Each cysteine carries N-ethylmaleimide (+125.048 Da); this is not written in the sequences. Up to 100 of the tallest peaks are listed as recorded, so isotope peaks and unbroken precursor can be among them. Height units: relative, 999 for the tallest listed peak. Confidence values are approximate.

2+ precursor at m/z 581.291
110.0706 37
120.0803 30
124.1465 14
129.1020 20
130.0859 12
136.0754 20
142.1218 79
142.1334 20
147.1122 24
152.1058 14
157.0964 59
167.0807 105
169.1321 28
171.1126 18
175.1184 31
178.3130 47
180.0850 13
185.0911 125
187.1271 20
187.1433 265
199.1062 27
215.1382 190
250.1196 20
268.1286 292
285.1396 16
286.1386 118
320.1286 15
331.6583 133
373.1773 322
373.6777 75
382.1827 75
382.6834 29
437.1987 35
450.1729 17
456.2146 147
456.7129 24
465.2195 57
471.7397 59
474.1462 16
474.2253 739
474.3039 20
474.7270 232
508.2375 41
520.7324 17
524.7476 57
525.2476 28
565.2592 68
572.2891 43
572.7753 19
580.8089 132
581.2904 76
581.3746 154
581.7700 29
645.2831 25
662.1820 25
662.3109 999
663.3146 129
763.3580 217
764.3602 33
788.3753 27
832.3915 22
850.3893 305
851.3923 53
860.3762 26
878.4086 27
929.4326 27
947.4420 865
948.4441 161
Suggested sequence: ITPSTPGAMMR
P(correct): 0.99
Calculated monoisotopic mass: 1160.5682 Da | Bonds covered: 9 of 10 | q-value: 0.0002 | Precursor neutral mass: 1160.567 Da | Order not fixed by the main ion series: none
Interpreted peaks: 157.0964 -> PS-CO internal, 167.0807 -> PS-H2O internal, 171.1126 -> TP-CO internal, 175.1184 -> y1, 185.0911 -> PS internal, 187.1433 -> a2, 199.1062 -> TP internal, 215.1382 -> b2, 268.1286 -> TPS-H2O internal, 286.1386 -> TPS internal, 331.6583 -> y6^2+, 373.1773 -> y7-H2O^2+, 373.6777 -> y7-H2O^2+ M+1, 382.1827 -> y7^2+, 382.6834 -> y7^2+ M+1, 437.1987 -> y3, 465.2195 -> y9-H2O^2+, 474.2253 -> y9^2+, 474.7270 -> y9^2+ M+1, 508.2375 -> y4, 524.7476 -> y10^2+, 525.2476 -> y10^2+ M+1, 565.2592 -> y5, 572.2891 -> precursor-H2O^2+, 572.7753 -> precursor-NH3^2+, 581.2904 -> precursor^2+, 645.2831 -> y6-NH3, 662.3109 -> y6, 663.3146 -> y6 M+1, 763.3580 -> y7, 764.3602 -> y7 M+1, 850.3893 -> y8, 851.3923 -> y8 M+1, 929.4326 -> y9-H2O, 947.4420 -> y9, 948.4441 -> y9 M+1

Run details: The study covers Yarrowia lipolytica and Rhodotorula toruloides. The sample: strain: IFO0880; material: cells; method: label-free data-dependent acquisition, Orbitrap Fusion Lumos. Digestion protease: trypsin. For these spectra the fragmentation method was HCD.